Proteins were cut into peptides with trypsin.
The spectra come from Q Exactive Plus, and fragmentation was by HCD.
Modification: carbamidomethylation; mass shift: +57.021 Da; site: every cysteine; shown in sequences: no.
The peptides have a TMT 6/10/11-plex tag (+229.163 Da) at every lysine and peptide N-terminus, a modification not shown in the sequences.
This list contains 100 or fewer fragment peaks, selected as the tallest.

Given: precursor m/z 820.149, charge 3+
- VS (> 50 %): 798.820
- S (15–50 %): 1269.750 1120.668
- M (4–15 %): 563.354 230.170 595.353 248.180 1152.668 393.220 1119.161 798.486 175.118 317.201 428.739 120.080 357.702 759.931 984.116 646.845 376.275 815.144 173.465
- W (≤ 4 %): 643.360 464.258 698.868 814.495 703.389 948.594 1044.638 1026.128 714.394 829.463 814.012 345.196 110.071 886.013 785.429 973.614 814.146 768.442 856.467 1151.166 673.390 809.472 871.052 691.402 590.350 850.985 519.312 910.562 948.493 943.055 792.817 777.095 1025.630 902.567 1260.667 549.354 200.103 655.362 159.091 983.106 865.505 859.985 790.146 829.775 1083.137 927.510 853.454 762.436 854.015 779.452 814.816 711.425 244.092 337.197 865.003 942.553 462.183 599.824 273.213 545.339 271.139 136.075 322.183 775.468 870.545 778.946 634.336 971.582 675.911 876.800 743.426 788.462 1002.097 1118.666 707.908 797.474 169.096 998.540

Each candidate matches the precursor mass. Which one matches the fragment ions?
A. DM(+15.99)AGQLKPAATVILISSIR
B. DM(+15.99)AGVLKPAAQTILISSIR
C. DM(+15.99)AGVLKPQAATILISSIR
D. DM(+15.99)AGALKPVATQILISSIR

The answer is DM(+15.99)AGVLKPQAATILISSIR, option C. b and y ions matched in the spectrum: 7 for A, 13 for B, 16 for C and 7 for D.

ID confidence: confident
Fragment annotation: {"y1": 175.118, "whole tag": 230.170, "a1": 317.201, "b1": 345.196, "b7++": 595.353, "b5-CH4SO": 655.362, "b9++": 707.908, "b10++": 743.426, "b6-CH4SO": 768.442, "b11++": 778.946, "b11++ M+1": 779.452, "p-CH4SO+++": 798.820, "y13++": 814.012, "p-H2O+++": 814.146, "b12++": 829.463, "y14++": 870.545, "y14++ M+1": 871.052, "b13++": 886.013, "y8": 902.567, "b14++": 942.553, "b14++ M+1": 943.055, "y16++": 948.594, "y17++": 984.116, "y10": 1044.638, "y12": 1269.750}